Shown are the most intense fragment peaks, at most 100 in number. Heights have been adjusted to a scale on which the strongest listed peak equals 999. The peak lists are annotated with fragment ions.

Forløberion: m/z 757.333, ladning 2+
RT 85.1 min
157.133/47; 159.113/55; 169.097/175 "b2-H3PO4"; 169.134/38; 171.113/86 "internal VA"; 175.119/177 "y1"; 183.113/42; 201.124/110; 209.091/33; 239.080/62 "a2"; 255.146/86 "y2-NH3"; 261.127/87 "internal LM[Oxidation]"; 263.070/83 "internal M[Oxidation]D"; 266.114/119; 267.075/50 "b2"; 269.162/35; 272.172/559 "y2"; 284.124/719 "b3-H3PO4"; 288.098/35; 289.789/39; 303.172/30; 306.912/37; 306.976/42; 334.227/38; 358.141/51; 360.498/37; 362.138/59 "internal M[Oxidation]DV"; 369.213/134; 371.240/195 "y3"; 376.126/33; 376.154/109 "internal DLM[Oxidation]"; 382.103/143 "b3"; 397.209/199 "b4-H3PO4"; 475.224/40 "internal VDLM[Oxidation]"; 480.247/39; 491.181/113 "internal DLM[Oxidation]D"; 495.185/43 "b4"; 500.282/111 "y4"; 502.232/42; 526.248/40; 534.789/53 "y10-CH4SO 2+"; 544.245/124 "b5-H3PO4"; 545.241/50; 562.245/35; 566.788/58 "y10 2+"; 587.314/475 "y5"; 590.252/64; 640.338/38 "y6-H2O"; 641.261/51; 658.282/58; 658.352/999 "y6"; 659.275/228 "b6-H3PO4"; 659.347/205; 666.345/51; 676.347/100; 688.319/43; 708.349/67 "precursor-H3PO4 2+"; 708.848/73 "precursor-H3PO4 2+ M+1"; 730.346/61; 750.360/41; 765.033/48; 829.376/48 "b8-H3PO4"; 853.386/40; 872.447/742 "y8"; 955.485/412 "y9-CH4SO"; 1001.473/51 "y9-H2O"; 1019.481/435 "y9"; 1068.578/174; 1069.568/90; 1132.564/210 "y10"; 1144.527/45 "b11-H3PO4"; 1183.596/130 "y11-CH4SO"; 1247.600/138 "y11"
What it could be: {"S[Phospho]VDLM[Oxidation]DVASEVPR": "99%"}
Mods: phosphorylation on S1 and oxidation on M5; Formula: C59H101N16O26PS; Calculated monoisotopic mass: 1512.6531 Da; Share of listed intensity explained: 77%; Backbone bonds with an ion: 10 of 12; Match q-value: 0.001; From protein: Kv2 voltage-gated potassium channel (O18476); Residues: 652-664; Neutral mass: 1512.651 Da

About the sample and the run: The study covers Homo sapiens and Doryteuthis pealeii. Peptides were generated by digestion with trypsin. Spectra were recorded on Orbitrap Exploris 480 using HCD fragmentation.